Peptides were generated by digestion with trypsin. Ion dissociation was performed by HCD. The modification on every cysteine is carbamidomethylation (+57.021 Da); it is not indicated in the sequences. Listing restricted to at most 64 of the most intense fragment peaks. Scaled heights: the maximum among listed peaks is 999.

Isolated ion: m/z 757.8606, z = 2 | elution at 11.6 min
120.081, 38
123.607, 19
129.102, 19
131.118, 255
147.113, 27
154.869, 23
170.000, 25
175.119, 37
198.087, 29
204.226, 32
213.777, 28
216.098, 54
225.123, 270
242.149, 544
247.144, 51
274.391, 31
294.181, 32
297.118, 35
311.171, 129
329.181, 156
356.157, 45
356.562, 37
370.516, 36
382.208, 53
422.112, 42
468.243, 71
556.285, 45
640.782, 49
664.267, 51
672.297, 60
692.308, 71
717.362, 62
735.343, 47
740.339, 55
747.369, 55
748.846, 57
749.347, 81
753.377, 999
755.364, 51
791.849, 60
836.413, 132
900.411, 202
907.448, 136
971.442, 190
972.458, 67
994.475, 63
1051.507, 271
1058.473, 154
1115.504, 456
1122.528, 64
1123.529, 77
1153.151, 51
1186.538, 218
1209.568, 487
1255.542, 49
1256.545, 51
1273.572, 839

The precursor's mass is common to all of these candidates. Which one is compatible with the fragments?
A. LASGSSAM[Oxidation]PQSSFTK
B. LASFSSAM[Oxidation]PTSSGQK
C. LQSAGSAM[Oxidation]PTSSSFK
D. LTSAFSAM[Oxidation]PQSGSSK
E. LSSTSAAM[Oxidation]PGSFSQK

Answer: C
Matching b and y ions: 3 for A, 1 for B, 12 for C, 1 for D and 1 for E.

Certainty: almost certain
Fragment ions: immonium F = 120.081, y1-H2O = 129.102, y1 = 147.113, int(QS-H2O) = 198.087, int(QS) = 216.098, b2-NH3 = 225.123, b2 = 242.149, y2 = 294.181, b3-H2O = 311.171, b3 = 329.181, b4-H2O = 382.208, y4 = 468.243, y14-H2O(2+) = 692.308, parent-H2O(2+) = 748.846, parent-NH3(2+) = 749.347, y7 = 753.377, y8-CH4SO = 836.413, y8 = 900.411, y9-CH4SO = 907.448, y9 = 971.442, y10-CH4SO = 994.475, y11-CH4SO = 1051.507, y10 = 1058.473, y11 = 1115.504, y12 = 1186.538, y13-CH4SO = 1209.568, y13-NH3 = 1256.545, y13 = 1273.572